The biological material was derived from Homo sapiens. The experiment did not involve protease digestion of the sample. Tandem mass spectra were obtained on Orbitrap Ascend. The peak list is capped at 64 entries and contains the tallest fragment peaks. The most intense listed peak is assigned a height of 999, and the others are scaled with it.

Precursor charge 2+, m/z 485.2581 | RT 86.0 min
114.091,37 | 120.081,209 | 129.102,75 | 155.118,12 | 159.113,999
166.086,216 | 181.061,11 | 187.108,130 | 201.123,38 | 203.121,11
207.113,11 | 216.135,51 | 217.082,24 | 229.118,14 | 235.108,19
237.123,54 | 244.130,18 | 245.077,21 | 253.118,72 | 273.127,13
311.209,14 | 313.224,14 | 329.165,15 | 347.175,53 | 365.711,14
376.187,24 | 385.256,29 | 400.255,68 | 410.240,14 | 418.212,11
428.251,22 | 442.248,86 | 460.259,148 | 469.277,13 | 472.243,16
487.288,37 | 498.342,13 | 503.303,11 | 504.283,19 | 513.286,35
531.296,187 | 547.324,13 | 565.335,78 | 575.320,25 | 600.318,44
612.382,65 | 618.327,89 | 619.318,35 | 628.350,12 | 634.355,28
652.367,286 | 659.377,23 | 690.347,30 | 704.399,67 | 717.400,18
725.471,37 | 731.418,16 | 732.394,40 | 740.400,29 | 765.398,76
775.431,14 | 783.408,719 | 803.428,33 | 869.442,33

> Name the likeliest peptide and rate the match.
SVMSKLASF
Probability: 0.99
Close rivals: none

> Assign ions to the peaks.
- 120.08: imm(F)
- 159.11: a2
- 166.09: y1
- 187.11: b2
- 216.14: internal SK
- 235.11: y2-H2O
- 253.12: y2
- 313.22: internal KLA
- 329.17: internal MSK-H2O
- 347.18: internal MSK
- 400.26: internal SKLA
- 460.26: internal MSKL
- 547.32: y5-H2O
- 565.34: y5
- 628.35: b6-H2O
- 634.36: y6-H2O
- 652.37: y6
- 717.40: b7
- 765.40: y7-H2O
- 783.41: y7
Looks chimeric with: VEKDFIAF (2+), giving b2 229.12, y2 237.12, b4 472.24, b6 732.39, y6 740.40, b7 803.43, y7 869.44